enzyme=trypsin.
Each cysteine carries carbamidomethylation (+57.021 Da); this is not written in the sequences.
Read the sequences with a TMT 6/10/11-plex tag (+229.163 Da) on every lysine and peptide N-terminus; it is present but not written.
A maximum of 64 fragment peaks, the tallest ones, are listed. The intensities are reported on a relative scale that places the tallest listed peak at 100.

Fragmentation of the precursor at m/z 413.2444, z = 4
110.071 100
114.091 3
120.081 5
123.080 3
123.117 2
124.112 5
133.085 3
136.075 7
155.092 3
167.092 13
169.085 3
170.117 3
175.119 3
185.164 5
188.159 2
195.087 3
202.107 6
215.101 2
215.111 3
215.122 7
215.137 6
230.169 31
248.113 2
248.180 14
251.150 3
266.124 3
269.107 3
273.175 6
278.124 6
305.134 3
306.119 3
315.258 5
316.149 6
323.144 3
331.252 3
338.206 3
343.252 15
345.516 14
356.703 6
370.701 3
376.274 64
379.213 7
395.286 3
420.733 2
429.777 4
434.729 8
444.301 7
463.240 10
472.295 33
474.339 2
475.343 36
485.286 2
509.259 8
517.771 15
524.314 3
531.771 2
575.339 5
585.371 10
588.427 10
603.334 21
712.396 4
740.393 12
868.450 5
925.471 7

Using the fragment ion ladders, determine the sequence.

The precursor's neutral mass is 1648.948 Da, given m/z 413.2444 and charge 4+.

Starting from water plus a proton (19.018), the y series reads from the C-terminus:
y1 376.274: +357.256 = K(+229.16)
y2 475.343: +99.069 = V
y3 588.427: +113.084 = L/I
Gap between the last y ion and the whole peptide (MH+): 1061.53 = a gap, left open

b ions in order from the N-terminus, measured from a proton (1.007):
b1 343.252: +342.245 = L/I with the terminal +229.16
b2 472.295: +129.043 = E
b3 603.334: +131.039 = M
b4 740.393: +137.059 = H
b5 868.450: +128.057 = Q
b6 925.471: +57.021 = G

b 925.471 plus y 588.427 differs from the neutral mass plus two protons by 137.07 = H

Matched peptide: LEMHQGHLVK. Calculated mass: 1648.949 Da. Note that the steps do not separate L from I.

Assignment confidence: 99%
Peak assignments:
ion	m/z
imm. H	110.071
int. GH-CO	167.092
int. GH	195.087
tag ion	230.169
int. HL	251.150
int. HQ	266.124
int. MH	269.107
a1	315.258
int. HQG	323.144
b1	343.252
b4 2+	370.701
y1	376.274
b5 2+	434.729
a2	444.301
b6 2+	463.240
b2	472.295
y2	475.343
y7 2+	524.314
b7 2+	531.771
a3	575.339
y3	588.427
b3	603.334
a4	712.396
b4	740.393
b5	868.450
b6	925.471